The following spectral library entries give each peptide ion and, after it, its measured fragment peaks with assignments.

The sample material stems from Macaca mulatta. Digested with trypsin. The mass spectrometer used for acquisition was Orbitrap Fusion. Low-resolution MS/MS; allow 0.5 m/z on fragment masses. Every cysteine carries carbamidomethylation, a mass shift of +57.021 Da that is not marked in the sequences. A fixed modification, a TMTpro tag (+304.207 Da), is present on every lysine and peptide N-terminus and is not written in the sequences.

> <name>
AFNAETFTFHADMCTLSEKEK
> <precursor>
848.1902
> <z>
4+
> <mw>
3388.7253
mz	Abundance	ion
451.3	11	y1
460.6	6
469.7	7
506.8	9	y3^2
571.4	7	y4^2
580.5	9	y2
584.8	10
614.9	21	y5^2
686.6	27	y12^3
687.1	7
721.9	11	y7^2
722.5	14
735.9	17
736.4	25	b10^2
757.3	7
771.5	12	b11^2
772.1	14
802.0	10	y8^2
819.1	7
827.9	9
828.9	18	b12^2
829.5	13
833.4	11
837.5	16	b5
838.6	7	b5+i
853.6	9
867.4	8	y9^2
868.0	18
879.9	10
919.6	9
925.1	27	y10^2
925.5	23
926.0	8
926.8	7
927.6	7
938.0	10
938.5	10	b6
960.5	38	y11^2
961.1	53
962.1	10
978.0	7
980.7	13	b20^3
981.1	14
1021.5	6
1029.2	16	y12^2
1029.6	30
1030.1	7
1054.5	10
1071.0	7
1072.8	23
1076.9	32
1077.5	100
1078.2	14
1078.6	30
1078.9	30
1079.2	24
1079.6	17
1080.0	14
1102.6	15	y13^2
1103.1	10
1153.7	6
1186.7	8	b8
1315.7	7	b9-H2O
1333.7	9	b9
Estimated probability: 0.99

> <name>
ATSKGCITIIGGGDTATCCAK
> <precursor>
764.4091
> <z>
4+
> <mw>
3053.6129
mz	Abundance	ion
451.3	81	y1
522.4	46	y2
681.4	44
682.4	47	y3
698.8	70
699.2	39
738.3	33
738.7	46
739.1	61
742.7	34
749.3	53
752.2	38
754.2	34
755.8	58
756.2	45
756.6	33
771.1	41
776.5	38
781.4	78
784.8	60
785.9	67
791.9	46
794.9	49
796.8	35
800.9	62
808.2	35
816.6	39
818.8	34
825.6	38
827.6	100	b10^2
832.6	44
834.0	52
835.9	36
838.5	43
839.0	47
839.6	33
840.6	50
841.1	34
842.2	51
844.6	40
848.2	36
849.2	40
849.6	41
850.5	45
854.3	39
855.8	41
859.8	38
860.3	89
862.3	33
862.7	63
865.1	40	y14^2
868.3	65
869.2	45
874.0	51
874.6	43
878.3	51
891.8	41
892.4	34
895.3	79
917.2	50
917.7	39
918.3	46
943.5	36	y5
1056.8	59	b16^2
Estimated probability: 0.99

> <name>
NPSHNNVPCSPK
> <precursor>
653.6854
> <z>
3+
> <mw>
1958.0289
mz	Abundance	ion
345.2	2
419.4	3	b1
427.8	4	b5^2
428.2	1
446.8	17	y5^2
447.3	7
447.8	2
451.4	2
470.8	2
484.8	26	b6^2
485.3	11
485.7	2
496.3	2
511.8	4
512.3	2
520.4	23
520.9	10
521.4	2
525.3	4	b7-H2O^2
525.8	8
526.3	4
534.0	9
534.4	100	b7^2
534.8	43
535.3	14
535.9	2
548.4	16	y2
549.4	4	y2+i
582.9	2
603.4	2	b3
610.4	2
617.5	2	y3-H2O
635.4	8	y3
636.5	3	y3+i
637.5	2
638.6	2
642.2	4
643.5	3
648.1	5
697.3	3
697.9	4
698.4	2
706.4	4	b10^2
706.9	2
707.4	2
732.7	2
740.4	5	b4
741.4	2	b4+i
795.5	4	y4
891.5	4
892.1	3
892.6	89	y5
893.6	37	y5+i
894.5	11
895.5	2
901.5	3
902.0	2
902.5	3
903.0	2
991.6	2	y6
1050.6	1
1067.6	15	b7
1068.6	9	b7+i
1069.6	2
Estimated probability: 0.99

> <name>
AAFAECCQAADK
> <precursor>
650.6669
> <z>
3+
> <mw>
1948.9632
mz	Abundance	ion
376.3	10	b1
388.3	9
449.2	6
450.2	10
451.3	100	y1
452.3	13	y1+i
477.8	6	b6^2
492.3	7
498.7	5	y6^2
548.3	12	y2-H2O
566.3	95	y2
566.8	5
567.3	48
567.9	6
576.3	15	b3-H2O
578.8	8	y7^2
579.3	7
594.5	7	b3
614.4	22
619.4	12	y3-H2O
621.8	13	b8^2
622.3	9
629.7	7
631.1	5
636.3	7
637.4	53	y3
638.4	24	y3+i
639.0	9
639.4	12
640.8	28
641.3	11
641.8	8
657.3	76	b9^2
657.8	53
658.3	35
658.8	8
664.4	7
665.4	22	b4
666.5	7	b4+i
669.3	23
669.8	11	y9-H2O^2
670.3	6
671.4	30
672.5	8
680.4	6
692.3	6
692.8	85	b10^2
693.3	52
693.9	33
708.4	23	y4
709.3	6	y4+i
736.8	7
737.3	5
750.4	25	b11^2
750.8	63
751.4	39
751.9	9
794.5	24	b5
795.4	11	b5+i
800.4	10
801.3	7
954.5	11	b6
955.4	5	b6+i
1114.5	6	b7
Estimated probability: 0.99